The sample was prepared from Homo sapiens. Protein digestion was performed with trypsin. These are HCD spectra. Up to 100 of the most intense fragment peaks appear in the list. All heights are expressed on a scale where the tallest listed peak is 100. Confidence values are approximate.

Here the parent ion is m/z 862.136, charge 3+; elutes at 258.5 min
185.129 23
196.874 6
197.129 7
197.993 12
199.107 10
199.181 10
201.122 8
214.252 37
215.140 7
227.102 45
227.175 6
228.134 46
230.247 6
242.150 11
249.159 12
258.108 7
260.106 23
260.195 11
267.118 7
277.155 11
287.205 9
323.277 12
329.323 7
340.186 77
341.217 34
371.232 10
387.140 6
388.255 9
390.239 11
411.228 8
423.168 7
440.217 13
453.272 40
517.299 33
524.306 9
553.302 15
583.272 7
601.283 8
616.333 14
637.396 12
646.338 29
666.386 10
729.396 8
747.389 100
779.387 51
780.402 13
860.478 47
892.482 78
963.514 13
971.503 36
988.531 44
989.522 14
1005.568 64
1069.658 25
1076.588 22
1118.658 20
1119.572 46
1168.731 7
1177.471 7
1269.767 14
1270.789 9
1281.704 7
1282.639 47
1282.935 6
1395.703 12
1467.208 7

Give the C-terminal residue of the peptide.
Lysine [K].

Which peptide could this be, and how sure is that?
ALPELIYYIILYMQITEEQIK, secure, 99%

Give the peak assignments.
{"747.389": "y6", "340.186": "internal-LPE", "1282.639": "y10", "860.478": "y7", "1119.572": "y9", "988.531": "y8", "453.272": "internal-LPEL", "971.503": "y8-NH3", "517.299": "y4", "646.338": "y5", "185.129": "b2", "1076.588": "b9", "553.302": "internal-LIYY", "616.333": "internal-PELIY", "963.514": "b8", "440.217": "internal-IYY", "1395.703": "y11", "637.396": "b6", "390.239": "internal-LIY", "260.195": "y2", "371.232": "y3-NH3", "524.306": "b5", "388.255": "y3", "411.228": "b4", "423.168": "internal-YMQ"}

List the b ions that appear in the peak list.
b2, b4, b5, b6, b8 and b9.